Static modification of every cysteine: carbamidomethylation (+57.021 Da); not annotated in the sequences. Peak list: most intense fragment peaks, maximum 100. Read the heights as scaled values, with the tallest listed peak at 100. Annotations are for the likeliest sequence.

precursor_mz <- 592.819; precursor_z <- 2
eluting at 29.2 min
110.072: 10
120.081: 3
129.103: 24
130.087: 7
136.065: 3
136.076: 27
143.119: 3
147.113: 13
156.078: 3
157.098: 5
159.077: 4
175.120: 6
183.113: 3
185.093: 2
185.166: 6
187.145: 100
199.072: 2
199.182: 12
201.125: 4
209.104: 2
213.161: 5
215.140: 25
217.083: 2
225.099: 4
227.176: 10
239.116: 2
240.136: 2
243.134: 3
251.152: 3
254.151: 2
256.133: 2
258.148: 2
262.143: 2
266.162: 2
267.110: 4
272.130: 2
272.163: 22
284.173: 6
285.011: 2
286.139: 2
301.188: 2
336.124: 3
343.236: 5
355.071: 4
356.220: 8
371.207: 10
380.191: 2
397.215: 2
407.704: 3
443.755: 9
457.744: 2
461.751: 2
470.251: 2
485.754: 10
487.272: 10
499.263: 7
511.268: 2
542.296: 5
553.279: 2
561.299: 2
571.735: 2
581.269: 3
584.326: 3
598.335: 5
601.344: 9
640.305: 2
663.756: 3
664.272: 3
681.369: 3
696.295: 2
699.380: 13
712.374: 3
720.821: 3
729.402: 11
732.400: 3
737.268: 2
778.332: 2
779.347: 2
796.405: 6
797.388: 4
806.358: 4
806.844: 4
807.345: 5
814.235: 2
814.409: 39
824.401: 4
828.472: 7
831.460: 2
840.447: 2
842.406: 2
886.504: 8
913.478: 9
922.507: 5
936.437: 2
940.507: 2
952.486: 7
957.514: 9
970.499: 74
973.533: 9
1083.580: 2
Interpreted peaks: 147.113 y1, 284.173 y2, 371.207 y3, 499.263 y4, 598.335 y5, 699.380 y6, 814.409 y7, 407.704 y7(2+), 913.478 y8, 970.499 y9, 485.754 y9(2+), 1083.580 y10, 542.296 y10(2+), 215.140 b2, 272.163 b3, 129.103 y1-H2O, 130.087 y1-NH3, 266.162 y2-H2O, 681.369 y6-H2O, 952.486 y9-H2O, 254.151 b3-H2O, 187.145 a2, 157.098 internal GV, 183.113 internal TV-H2O, 199.072 internal DT-H2O, 201.125 internal TV, 217.083 internal DT, 225.099 internal SH, 110.072 immonium H
Potential peptides:
- TLGVDTVQSHK [99%]
Mods: none
Matched intensity: 58%
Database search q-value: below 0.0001
Looks chimeric with: LLEVQGSRPGK (2+, m/z 592.35): 227.176 b2, 301.188 y3, 356.220 b3, 601.344 y6, 729.402 y7, 828.472 y8, 957.514 y9

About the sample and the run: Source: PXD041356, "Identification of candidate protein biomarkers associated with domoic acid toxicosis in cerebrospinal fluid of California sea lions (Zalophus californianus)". Sample species: Zalophus californianus. Conditions of this sample: material: cerebrospinal fluid; setting: stranded animals in rehabilitation, collected post-mortem. The protease used was trypsin. These spectra were measured on Orbitrap Fusion Lumos.